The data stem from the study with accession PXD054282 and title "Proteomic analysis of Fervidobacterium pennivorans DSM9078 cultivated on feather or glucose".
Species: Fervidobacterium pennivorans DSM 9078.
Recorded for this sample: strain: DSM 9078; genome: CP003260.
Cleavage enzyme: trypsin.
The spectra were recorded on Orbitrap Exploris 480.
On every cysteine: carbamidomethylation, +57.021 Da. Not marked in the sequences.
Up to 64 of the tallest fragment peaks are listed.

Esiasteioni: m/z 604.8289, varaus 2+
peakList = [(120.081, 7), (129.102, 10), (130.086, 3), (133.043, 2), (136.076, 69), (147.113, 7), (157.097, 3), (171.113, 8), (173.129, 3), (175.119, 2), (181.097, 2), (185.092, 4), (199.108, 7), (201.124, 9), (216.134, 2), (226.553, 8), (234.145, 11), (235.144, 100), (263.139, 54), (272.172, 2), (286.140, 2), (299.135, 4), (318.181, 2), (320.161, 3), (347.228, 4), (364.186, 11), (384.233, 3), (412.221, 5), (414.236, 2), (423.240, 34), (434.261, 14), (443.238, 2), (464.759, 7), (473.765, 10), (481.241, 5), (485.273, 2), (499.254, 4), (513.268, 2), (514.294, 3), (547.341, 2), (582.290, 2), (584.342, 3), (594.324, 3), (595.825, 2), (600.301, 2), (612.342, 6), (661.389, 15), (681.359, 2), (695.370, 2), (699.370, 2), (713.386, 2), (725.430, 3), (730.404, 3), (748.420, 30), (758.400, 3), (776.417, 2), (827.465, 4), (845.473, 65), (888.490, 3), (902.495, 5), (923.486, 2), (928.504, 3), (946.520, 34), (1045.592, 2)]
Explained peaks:
147.11 → y1 +K
234.15 → y2 +S
347.23 → y3 +L
434.26 → y4 +S
547.34 → y5 +I
661.39 → y7 +GG
748.42 → y8 +S
845.47 → y9 +P
423.24 → y9++
946.52 → y10 +T
473.77 → y10++
1045.59 → y11 +V
263.14 → b2 +YV
364.19 → b3 +T
129.10 → y1-H2O
130.09 → y1-NH3
216.13 → y2-H2O
730.40 → y8-H2O
827.47 → y9-H2O
414.24 → y9-H2O++
928.50 → y10-H2O
464.76 → y10-H2O++
514.29 → y11-H2O++
235.14 → a2
595.83 → precursor-H2O++
157.10 → int. PS-CO
171.11 → int. GI
173.13 → int. VT-CO
181.10 → int. TP-H2O
185.09 → int. PS
199.11 → int. TP
201.12 → int. VT
286.14 → int. TPS
299.14 → int. PSGG
412.22 → int. PSGGI
499.25 → int. PSGGIS
136.08 → imm Y
Suggested sequence: YVTPSGGISLSK
Certainty: very high
Also possible: n/a
Calculated mass: 1207.6449 Da
Precursor error: -1.3 ppm
Source protein: Uncharacterized protein (Ferpe_0022, H9U9J2)
Location: 509-520
Measured neutral mass: 1207.643 Da